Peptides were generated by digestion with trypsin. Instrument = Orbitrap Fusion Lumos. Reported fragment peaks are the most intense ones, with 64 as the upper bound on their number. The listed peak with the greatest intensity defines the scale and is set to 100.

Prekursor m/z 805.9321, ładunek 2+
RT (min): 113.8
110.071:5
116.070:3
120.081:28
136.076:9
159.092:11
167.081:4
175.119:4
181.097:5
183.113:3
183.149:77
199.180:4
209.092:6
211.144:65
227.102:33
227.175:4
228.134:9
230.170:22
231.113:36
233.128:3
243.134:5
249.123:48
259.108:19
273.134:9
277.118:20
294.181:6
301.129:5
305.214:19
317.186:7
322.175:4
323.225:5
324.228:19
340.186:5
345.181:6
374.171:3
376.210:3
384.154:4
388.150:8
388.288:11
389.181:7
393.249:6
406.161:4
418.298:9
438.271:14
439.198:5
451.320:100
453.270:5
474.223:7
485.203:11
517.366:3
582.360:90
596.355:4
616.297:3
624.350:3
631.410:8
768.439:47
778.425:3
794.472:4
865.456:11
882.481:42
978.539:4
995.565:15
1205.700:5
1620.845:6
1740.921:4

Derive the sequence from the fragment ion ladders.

A neutral mass of 1609.850 Da follows from the precursor at m/z 805.9321 with charge 2+.

y series (read from the C-terminus; start 19.018, water plus a proton):
y1 451.320: +432.302 = K(+304.21)
y2 582.360: +131.040 = M
y3 768.439: +186.079 = W
y4 882.481: +114.042 = N
y5 995.565: +113.084 = L/I
y7 1205.700: +210.135 = maybe L/I + P; order not shown
From the final y ion to the whole peptide (MH+): 405.16 = a gap, left open

The b series is read from the N-terminus and starts from a proton (1.007):
b2 277.118: +276.111 = maybe E + F; order not shown
b3 406.161: +129.043 = E
b5 616.297: +210.136 = maybe L/I + P; order not shown

Combined: [276.111 Da]E[210.136 Da]LNWMK(+304.21). These steps give only the mass of each gap. L stands for leucine or isoleucine, which have the same mass.

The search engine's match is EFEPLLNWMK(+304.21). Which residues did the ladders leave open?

The gap of 276.111 is EF, calculated 276.111.
The gap of 210.136 is PL, calculated 210.137.
Whole peptide: calculated 1609.850 Da, measured 1609.850.

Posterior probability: 99%
Ions assigned:
ion	m/z
imm F	120.081
imm W	159.092
internal PL-CO	183.149
internal LL-CO	199.180
internal EP-H2O	209.092
internal PL	211.144
internal EP	227.102
internal LL	227.175
internal LN	228.134
a2	249.123
b2-H2O	259.108
internal NW-CO	273.134
b2	277.118
internal NW	301.129
whole tag	305.214
internal EPL-H2O	322.175
internal PLL	324.228
internal EPL	340.186
internal FEP	374.171
b3-H2O	388.150
b3	406.161
internal PLLN	438.271
y1	451.320
internal EPLL	453.270
b4-H2O	485.203
y2	582.360
b5	616.297
internal PLLNW	624.350
y3	768.439
y4-NH3	865.456
y4	882.481
y5-NH3	978.539
y5	995.565
y7	1205.700